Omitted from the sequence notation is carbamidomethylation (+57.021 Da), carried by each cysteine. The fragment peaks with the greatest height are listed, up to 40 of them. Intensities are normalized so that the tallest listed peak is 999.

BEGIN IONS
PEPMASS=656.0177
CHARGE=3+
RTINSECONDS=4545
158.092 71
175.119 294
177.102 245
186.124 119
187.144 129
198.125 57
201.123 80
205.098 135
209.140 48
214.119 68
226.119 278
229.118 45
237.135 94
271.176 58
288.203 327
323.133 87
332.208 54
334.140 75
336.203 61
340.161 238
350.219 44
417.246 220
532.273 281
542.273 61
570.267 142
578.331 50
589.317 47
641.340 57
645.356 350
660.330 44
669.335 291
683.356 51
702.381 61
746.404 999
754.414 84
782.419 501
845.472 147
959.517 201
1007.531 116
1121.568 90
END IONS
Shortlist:
1. GFEVHVLPQNVTIDEIR (0.99)
Molecular formula: C88H140N24O27
Monoisotopic mass: 1965.0320 Da
Bonds covered: 13 of 16
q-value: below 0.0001
Residues whose order the peaks leave open: G1-F2, V4-H5, P8-Q9
Labelled peaks: 746.40 = y6; 782.42 = b7; 645.36 = y5; 288.20 = y2; 175.12 = y1; 669.34 = b6; 532.27 = y4; 226.12 = int. PQ; 177.10 = a2; 340.16 = int. PQN; 417.25 = y3; 959.52 = y8; 845.47 = y7; 570.27 = b5; 205.10 = b2; 186.12 = int. NV-CO; 1007.53 = b9; 237.14 = int. VH; 1121.57 = b10; 201.12 = int. VT; 334.14 = b3; 158.09 = y1-NH3; 214.12 = int. NV; 336.20 = int. VHV; 542.27 = a5; 271.18 = y2-NH3; 641.34 = a6; 198.13 = int. PQ-CO; 209.14 = int. VH-CO; 229.12 = int. EV; 350.22 = int. HVL

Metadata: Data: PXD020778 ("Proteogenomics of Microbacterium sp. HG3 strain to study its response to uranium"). Sample source (organism): Microbacterium sp. Conditions of this sample: strain: HG3. The peptides result from digestion with trypsin. MS instrument: Q Exactive HF.